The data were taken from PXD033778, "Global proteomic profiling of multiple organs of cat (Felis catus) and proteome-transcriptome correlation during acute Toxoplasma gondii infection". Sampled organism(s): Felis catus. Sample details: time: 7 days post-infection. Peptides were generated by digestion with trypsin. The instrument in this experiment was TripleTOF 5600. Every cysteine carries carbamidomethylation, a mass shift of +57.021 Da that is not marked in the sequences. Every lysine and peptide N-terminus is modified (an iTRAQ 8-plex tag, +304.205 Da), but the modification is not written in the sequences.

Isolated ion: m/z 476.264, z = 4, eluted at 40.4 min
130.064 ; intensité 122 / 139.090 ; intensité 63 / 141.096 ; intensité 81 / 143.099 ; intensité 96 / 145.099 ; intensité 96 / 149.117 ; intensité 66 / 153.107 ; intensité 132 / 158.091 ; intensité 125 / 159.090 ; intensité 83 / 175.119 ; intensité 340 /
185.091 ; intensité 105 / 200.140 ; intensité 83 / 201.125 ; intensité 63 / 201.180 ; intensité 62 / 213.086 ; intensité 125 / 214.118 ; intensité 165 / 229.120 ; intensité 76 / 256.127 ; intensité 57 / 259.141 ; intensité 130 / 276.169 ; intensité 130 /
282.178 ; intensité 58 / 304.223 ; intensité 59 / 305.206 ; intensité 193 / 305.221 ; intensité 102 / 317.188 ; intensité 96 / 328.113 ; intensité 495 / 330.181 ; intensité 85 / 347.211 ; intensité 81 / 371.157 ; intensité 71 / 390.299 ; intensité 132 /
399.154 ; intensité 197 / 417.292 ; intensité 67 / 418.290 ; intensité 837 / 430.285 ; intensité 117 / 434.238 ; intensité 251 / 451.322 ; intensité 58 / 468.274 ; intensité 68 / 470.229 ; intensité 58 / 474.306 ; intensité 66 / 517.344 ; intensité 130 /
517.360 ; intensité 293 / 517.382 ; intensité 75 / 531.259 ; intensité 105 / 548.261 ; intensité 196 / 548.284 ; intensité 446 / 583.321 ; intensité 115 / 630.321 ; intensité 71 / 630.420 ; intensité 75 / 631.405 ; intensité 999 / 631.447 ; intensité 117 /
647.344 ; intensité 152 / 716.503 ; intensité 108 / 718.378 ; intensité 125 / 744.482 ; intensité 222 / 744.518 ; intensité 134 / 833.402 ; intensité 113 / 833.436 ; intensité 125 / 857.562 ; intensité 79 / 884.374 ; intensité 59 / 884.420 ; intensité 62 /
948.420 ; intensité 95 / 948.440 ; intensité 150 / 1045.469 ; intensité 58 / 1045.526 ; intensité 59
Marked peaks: y1 +R (175.12), y2 +T (276.17), y4 +SA (434.24), y5 +N (548.28), y6 +V (647.34), y7 +A (718.38), y8 +D (833.40), y9 +D (948.44), b1 +I (418.29), b2 +V (517.36), b3 +N (631.41), b4 +L (744.48), b5 +L (857.56), y1-NH3 (158.09), y2-NH3 (259.14), y3-NH3 (330.18), y5-NH3 (531.26), y6-NH3 (630.32), a1 (390.30), internal PD-CO (185.09), internal PD (213.09), internal VN (214.12), internal PDD (328.11)
Potential peptides: {"IVNLLPDDAVNSATR": 0.99}
Mods: only the fixed ones
Monoisotopic mass: 1901.0525 Da
Intensity explained: 60%
Bond coverage: 13 of 14
Protein: Serpin B10 (SERPINB10, A0ABI7X796)
Measured neutral mass: 1901.027 Da
Order taken from the database: S12-A13